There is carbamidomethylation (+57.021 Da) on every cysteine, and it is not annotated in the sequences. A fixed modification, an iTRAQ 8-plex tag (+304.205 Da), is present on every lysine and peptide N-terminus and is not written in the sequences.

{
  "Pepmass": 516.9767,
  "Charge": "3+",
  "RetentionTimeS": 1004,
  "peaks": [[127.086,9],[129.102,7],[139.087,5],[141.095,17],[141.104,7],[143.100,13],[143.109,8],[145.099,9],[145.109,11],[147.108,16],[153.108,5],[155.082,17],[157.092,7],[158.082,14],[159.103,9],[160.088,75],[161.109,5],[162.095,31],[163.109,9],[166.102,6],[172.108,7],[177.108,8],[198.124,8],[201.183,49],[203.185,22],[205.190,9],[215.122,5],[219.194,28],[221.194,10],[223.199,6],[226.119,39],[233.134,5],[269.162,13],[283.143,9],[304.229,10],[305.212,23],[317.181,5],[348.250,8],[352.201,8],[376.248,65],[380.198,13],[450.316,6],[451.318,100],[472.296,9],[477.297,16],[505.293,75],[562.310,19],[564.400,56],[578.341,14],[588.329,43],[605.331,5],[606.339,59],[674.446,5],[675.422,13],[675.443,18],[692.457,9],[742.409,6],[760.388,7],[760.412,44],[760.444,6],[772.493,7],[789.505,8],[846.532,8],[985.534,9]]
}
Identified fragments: 127.09 is int. PG-CO, 155.08 is int. PG, 198.12 is int. PQ-CO, 226.12 is int. PQ, 305.21 is tag ion, 348.25 is a1+, 376.25 is b1+, 451.32 is y1+, 472.30 is y6++, 477.30 is a2+, 505.29 is b2+, 564.40 is y2+, 578.34 is a3+, 588.33 is b3-H2O+, 606.34 is b3+, 674.45 is y3-H2O+, 692.46 is y3+, 742.41 is b5-H2O+, 760.41 is b5+, 789.51 is y4+, 846.53 is y5+
Suggested sequence: AETPGPQIK
ID confidence: near certain
PTMs: only the fixed ones | Intensity explained: 53% | Bonds covered: 8 of 8 | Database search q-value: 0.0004 | Protein: Nuclear migration protein nudC (Nudc, O35685) | Position in protein: 97-105 | Taxon: Mus musculus

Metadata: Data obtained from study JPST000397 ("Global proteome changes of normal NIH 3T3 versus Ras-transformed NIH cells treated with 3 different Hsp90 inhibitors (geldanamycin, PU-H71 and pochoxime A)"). Taxonomy: Mus musculus. Sample details: material: cultured fibroblast cells; time: 24 h treatment; medium: DMEM with 10% fetal bovine serum; mixed in run: normal NIH-3T3 and Ras-transformed NIH-3T3 cells treated with vehicle (DMSO), geldanamycin, PU-H71 or pochoxime A. Peptides were produced with trypsin as the protease. Spectra were acquired on TripleTOF 5600.